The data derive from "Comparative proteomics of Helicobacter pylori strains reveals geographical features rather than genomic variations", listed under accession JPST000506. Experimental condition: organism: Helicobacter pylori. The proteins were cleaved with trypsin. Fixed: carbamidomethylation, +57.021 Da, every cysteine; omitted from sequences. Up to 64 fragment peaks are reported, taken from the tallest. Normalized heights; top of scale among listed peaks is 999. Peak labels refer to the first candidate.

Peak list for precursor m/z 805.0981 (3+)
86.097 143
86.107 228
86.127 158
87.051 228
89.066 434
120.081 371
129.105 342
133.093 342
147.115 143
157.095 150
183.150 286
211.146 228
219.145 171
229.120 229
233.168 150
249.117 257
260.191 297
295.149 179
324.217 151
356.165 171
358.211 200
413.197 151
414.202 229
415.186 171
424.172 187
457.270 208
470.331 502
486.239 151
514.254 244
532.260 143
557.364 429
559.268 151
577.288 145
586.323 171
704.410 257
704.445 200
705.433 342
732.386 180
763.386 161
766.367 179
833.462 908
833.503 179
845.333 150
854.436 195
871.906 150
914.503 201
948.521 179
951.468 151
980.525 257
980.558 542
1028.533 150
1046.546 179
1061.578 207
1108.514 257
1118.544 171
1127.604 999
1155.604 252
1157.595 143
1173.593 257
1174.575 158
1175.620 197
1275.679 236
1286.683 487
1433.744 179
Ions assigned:
147.115 → y1 +K
260.191 → y2 +L
470.331 → y4 +PI
557.364 → y5 +S
704.445 → y6 +F
833.462 → y7 +E
980.558 → y8 +F
1127.604 → y9 +F
1173.593 → b11
1286.683 → b12 +I
1433.744 → b13 +F
1155.604 → b11-H2O
358.211 → PLF internal
586.323 → PLFVE internal
86.097 → imm(L/I)
120.081 → imm(F)
Match: KIPLFVESN(+0.98)GSIFFEFSPILK (confidence 75%)